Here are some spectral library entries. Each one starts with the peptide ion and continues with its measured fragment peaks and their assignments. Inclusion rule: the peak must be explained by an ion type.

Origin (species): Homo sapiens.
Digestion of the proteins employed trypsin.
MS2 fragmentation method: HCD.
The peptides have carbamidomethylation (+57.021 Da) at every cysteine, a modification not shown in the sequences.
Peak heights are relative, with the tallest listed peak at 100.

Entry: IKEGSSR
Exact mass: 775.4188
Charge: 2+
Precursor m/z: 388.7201
[158.0940, 4%] [y1-NH3]
[175.1208, 32%] [y1]
[225.1629, 1%] [b2-NH3]
[242.1887, 7%] [b2]
[323.6640, 7%] [y6-NH3++]
[332.1785, 14%] [y6++]
[371.2358, 4%] [b3]
[406.2088, 31%] [y4]
[517.2420, 14%] [y5-H2O]
[535.2528, 100%] [y5]
[663.3484, 11%] [y6]
Match confidence: fairly high

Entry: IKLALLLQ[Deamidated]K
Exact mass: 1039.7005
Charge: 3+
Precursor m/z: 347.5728
[129.1019, 53%] [y1-H2O]
[130.0860, 31%] [y1-NH3]
[147.1124, 59%] [y1]
[157.1329, 5%] [int(LA-CO)]
[185.1277, 12%] [int(LA)]
[199.1796, 21%] [int(LL-CO)]
[215.1385, 17%] [int(LQ[Deamidated]-CO)]
[224.1742, 4%] [b2-H2O]
[225.1591, 3%] [b2-NH3]
[227.1752, 18%] [int(LL)]
[242.1849, 4%] [b2]
[243.1333, 10%] [int(LQ[Deamidated])]
[251.6635, 8%] [y4++]
[258.1437, 72%] [y2-H2O]
[276.1541, 45%] [y2]
[298.2109, 13%] [int(LAL)]
[313.2213, 13%] [int(KLA)]
[338.2413, 12%] [b3-NH3]
[355.2690, 9%] [b3]
[389.2376, 100%] [y3]
[398.3107, 13%] [a4]
[409.2801, 14%] [b4-NH3]
[411.2930, 4%] [int(LALL)]
[426.3058, 48%] [b4]
[455.7998, 3%] [y8-NH3++]
[456.3011, 4%] [y8-NH3++ isotope]
[502.3220, 55%] [y4]
[511.3945, 10%] [a5]
[539.3903, 44%] [b5]
[615.4091, 4%] [y5]
[686.4417, 8%] [y6]
[799.5272, 3%] [y7]
Match confidence: high

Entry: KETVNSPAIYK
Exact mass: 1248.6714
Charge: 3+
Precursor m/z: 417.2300
[129.1024, 32%] [y1-H2O]
[130.0864, 7%] [y1-NH3]
[136.0759, 21%] [Y immonium]
[141.1025, 6%] [int(PA-CO)]
[147.1130, 30%] [y1]
[157.1335, 5%] [int(AI-CO)]
[169.0970, 19%] [int(PA)]
[173.1280, 7%] [int(TV-CO)]
[185.0928, 4%] [int(SP)]
[185.1278, 4%] [int(AI)]
[201.1232, 5%] [int(TV)]
[238.1179, 4%] [int(SPA-H2O)]
[240.1345, 11%] [b2-H2O]
[241.1169, 4%] [b2-NH3]
[256.1294, 5%] [int(SPA)]
[258.1461, 23%] [b2]
[282.1808, 24%] [int(PAI)]
[292.1652, 7%] [y2-H2O]
[296.1786, 58%] [y5++]
[310.1759, 75%] [y2]
[321.6579, 6%] [b6-NH3++]
[339.6942, 4%] [y6++]
[341.1807, 5%] [b3-H2O]
[359.1916, 22%] [b3]
[411.2283, 5%] [precursor-H2O+++]
[423.2608, 33%] [y3]
[430.2675, 5%] [a4]
[440.2476, 7%] [b4-H2O]
[445.2438, 5%] [int(PAIY)]
[458.2623, 33%] [b4]
[494.2967, 66%] [y4]
[555.2776, 30%] [b5-NH3]
[572.3005, 27%] [b5]
[591.3499, 100%] [y5]
[641.3248, 5%] [b6-H2O]
[642.3088, 19%] [b6-NH3]
[659.3376, 12%] [b6]
[678.3782, 7%] [y6]
[810.3959, 6%] [b8-NH3]
Match confidence: high

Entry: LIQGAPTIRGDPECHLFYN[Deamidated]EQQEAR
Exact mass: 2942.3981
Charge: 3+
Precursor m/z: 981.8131
[101.0710, 38%] [Q immonium]
[102.0555, 19%] [E immonium]
[110.0713, 55%] [H immonium]
[120.0807, 35%] [F immonium]
[136.0755, 49%] [Y immonium]
[175.1188, 45%] [y1]
[199.1800, 77%] [a2]
[201.0872, 11%] [int(EA)]
[227.1767, 33%] [b2]
[242.1492, 18%] [int(IQ)]
[246.1575, 23%] [y2]
[355.2337, 19%] [b3]
[370.2093, 18%] [int(IQGA)]
[718.3450, 23%] [y11++]
[760.3553, 25%] [y6]
[823.4006, 35%] [b15++]
[875.3804, 28%] [y7]
[879.9485, 34%] [b16++]
[906.4210, 43%] [y23+++]
[911.3950, 100%] [y14++]
[953.4738, 11%] [b17++]
[1038.4396, 40%] [y8]
[1122.6250, 80%] [b11]
[1185.5177, 79%] [y9]
[1231.0641, 53%] [y20++]
[1266.5807, 18%] [y21++]
[1295.1035, 47%] [y22++]
[1298.6060, 37%] [y10]
[1350.6356, 20%] [y23-NH3++]
[1359.1129, 31%] [y23++]
Match confidence: fairly high